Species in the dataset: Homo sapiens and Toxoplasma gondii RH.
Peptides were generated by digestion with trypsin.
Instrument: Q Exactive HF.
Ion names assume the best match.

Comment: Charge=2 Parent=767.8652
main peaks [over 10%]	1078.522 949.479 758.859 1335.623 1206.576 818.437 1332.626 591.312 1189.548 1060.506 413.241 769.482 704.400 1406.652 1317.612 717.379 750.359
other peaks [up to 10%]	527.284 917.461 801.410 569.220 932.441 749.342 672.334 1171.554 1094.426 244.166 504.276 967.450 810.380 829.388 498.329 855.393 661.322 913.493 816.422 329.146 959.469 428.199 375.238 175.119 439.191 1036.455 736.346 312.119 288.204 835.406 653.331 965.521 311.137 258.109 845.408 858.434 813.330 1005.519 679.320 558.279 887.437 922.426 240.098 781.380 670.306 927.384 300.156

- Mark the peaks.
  {"y1": 175.119, "internal-EQ-H2O": 240.098, "internal-EQ": 258.109, "b3-H2O": 311.137, "b3-NH3": 312.119, "b3": 329.146, "y3": 375.238, "b4-H2O": 439.191, "y4": 504.276, "b5-NH3": 569.220, "y5": 591.312, "y6": 704.400, "prec-H2O^2+": 758.859, "y7-NH3": 801.410, "b7-H2O": 813.330, "y7": 818.437, "b8-NH3": 927.384, "y8": 949.479, "y9-H2O": 1060.506, "y9": 1078.522, "y10-NH3": 1189.548, "y10": 1206.576, "y11-H2O": 1317.612, "y11": 1335.623, "y12": 1406.652}

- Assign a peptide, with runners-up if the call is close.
  QAEQEMNLSEVTR
Certainty: 0.99

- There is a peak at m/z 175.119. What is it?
  The peak at m/z 175.119 is the ion y1, which here means the last residue (R), charge 1+.